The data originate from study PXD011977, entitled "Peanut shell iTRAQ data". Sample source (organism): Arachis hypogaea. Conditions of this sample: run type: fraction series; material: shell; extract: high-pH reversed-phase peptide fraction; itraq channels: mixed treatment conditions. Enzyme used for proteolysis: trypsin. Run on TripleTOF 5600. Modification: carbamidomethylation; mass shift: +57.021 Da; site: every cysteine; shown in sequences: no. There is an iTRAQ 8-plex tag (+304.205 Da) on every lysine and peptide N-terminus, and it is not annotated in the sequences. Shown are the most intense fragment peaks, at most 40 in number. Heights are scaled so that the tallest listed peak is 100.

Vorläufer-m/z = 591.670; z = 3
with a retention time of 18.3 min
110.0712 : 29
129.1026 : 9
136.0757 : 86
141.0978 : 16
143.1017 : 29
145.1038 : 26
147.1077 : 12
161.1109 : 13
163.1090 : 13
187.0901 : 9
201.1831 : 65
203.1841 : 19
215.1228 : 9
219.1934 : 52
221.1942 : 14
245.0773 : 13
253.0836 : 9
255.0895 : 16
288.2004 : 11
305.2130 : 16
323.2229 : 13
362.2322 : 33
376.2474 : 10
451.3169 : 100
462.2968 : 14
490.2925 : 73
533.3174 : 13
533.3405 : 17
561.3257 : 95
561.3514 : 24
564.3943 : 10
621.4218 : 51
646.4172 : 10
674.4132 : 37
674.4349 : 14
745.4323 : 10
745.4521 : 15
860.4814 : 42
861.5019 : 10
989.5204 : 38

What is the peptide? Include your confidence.
GQALADEYGIK (almost certain)

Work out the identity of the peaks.
136.08  imm. Y
245.08  DE internal
305.21  tag ion
362.23  b1
451.32  y1
462.30  a2
490.29  b2
533.34  a3
561.33  b3
564.39  y2
621.42  y3
646.42  a4
674.41  b4
745.45  b5
860.48  b6
989.52  b7

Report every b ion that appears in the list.
b1, b2, b3, b4, b5, b6 and b7.